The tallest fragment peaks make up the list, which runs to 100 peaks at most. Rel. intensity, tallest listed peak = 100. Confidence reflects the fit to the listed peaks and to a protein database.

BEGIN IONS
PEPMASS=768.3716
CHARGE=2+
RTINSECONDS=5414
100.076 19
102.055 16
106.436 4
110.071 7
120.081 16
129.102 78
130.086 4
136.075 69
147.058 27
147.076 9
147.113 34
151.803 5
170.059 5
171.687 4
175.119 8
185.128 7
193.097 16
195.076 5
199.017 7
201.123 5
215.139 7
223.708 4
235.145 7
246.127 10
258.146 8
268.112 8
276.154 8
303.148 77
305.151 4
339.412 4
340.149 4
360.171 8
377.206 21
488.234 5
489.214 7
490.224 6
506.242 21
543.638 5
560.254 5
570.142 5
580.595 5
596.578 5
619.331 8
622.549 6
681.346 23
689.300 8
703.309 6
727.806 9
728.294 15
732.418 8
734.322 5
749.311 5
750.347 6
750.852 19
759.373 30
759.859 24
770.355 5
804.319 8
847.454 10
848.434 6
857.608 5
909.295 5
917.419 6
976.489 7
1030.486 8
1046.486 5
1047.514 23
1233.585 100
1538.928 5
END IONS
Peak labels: y1 at 147.113; y2 at 276.154; y3 at 377.206; y4 at 506.242; y5 at 619.331; y6 at 732.418; y7 at 847.454; y8 at 976.489; y9 at 1047.514; y11 at 1233.585; y12^2 at 681.346; b2 at 303.148; b3 at 360.171; b4 at 489.214; b5 at 560.254; b6 at 689.300; b7 at 804.319; b8 at 917.419; b9 at 1030.486; y1-H2O at 129.102; y1-NH3 at 130.086; y2-H2O at 258.146; y4-H2O at 488.234; a1 at 147.058; precursor-H2O^2 at 759.373; precursor-NH3^2 at 759.859; imm. E at 102.055
Top candidate: (carb)-MKGEAEDILETEK, almost certain, 99%
Chemical formula: C63H106N16O26S | Theoretical neutral mass: 1534.7185 Da | Share of listed intensity explained: 62% | Cleavages seen: 12 of 12 | Precursor neutral mass: 1534.729 Da | Order not fixed by the main ion series: none

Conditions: The sample was sourced from Homo sapiens. Sample conditions: material: breast tumour tissue (FFPE) spiked with super-SILAC mix. The sample was digested using trypsin. Peptide fragmentation: HCD.